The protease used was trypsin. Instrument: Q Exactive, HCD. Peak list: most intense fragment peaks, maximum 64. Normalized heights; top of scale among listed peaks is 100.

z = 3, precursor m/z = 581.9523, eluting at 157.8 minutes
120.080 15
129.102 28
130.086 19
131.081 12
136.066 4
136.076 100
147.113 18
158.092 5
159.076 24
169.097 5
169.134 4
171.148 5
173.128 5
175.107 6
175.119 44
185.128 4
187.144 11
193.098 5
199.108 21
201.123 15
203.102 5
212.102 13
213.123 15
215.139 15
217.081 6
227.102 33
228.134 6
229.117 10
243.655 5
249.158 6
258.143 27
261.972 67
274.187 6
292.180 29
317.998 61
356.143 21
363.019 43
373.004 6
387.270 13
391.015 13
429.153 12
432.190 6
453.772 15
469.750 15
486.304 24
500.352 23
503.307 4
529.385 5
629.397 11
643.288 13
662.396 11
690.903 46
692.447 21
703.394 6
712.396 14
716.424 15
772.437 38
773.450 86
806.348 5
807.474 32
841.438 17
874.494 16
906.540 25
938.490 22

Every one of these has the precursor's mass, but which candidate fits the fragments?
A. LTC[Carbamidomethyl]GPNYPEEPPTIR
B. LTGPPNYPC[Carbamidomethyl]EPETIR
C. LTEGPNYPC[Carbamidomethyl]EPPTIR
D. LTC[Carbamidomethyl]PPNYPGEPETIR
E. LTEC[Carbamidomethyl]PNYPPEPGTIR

Answer: A
Matches (b and y ions) = 12 for A, 2 for B, 6 for C, 2 for D and 2 for E.

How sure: 99%
Marked peaks:
136.076: immonium Y
158.092: y1-NH3
175.119: y1
187.144: a2
215.139: b2
243.655: y4++
292.180: y5++
356.143: internal PEE
429.153: internal C[Carbamidomethyl]GPN
432.190: b4
469.750: y8++
486.304: y4
643.288: b6
712.396: y6
806.348: b7
841.438: y7
938.490: y8